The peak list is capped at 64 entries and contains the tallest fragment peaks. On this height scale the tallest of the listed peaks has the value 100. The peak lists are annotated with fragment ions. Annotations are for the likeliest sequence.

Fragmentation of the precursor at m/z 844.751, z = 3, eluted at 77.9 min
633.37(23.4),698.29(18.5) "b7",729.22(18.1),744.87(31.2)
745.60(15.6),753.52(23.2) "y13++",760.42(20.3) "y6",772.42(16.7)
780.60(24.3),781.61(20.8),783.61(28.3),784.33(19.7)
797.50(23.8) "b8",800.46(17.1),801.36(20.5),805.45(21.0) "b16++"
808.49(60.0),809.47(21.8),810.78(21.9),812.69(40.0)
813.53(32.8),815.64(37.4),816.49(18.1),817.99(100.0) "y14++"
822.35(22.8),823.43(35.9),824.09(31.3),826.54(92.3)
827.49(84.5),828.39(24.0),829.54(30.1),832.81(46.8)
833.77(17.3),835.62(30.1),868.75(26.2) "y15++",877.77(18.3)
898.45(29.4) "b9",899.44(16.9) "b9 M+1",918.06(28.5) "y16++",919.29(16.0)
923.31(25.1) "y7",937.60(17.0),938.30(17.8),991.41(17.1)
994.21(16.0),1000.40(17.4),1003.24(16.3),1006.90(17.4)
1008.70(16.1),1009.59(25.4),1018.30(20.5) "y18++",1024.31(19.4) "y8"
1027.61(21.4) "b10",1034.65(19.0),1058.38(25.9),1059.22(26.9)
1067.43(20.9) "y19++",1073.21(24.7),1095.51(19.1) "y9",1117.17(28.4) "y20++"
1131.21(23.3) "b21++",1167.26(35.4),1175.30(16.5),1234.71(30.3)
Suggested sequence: DALVVEAVTEPTLVATYEEDDPR, probability 0.99
Backbone bonds with an ion: 12 of 22; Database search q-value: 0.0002; Source protein: IMP cyclohydrolase (purO, A0A8T5CWI1); Position in protein: 124-146; Species: Haloferax volcanii; Precursor neutral mass: 2531.231 Da; Residues the ladder does not order: D1-L3, E6-A7, P11-V14, E18-D21, P22-R23

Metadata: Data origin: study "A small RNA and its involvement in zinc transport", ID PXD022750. The specimen is from Haloferax volcanii. Conditions of this sample: strain: H66; genotype: wild type; material: cells; extract: cytosolic fraction; medium: Hv-Ca medium with uracil; time: exponential phase (OD650 0.6-0.74). Digestion: trypsin. Precursors were fragmented using CID; instrument: LTQ Orbitrap Velos. MS2 resolution: low (0.5 m/z tolerance).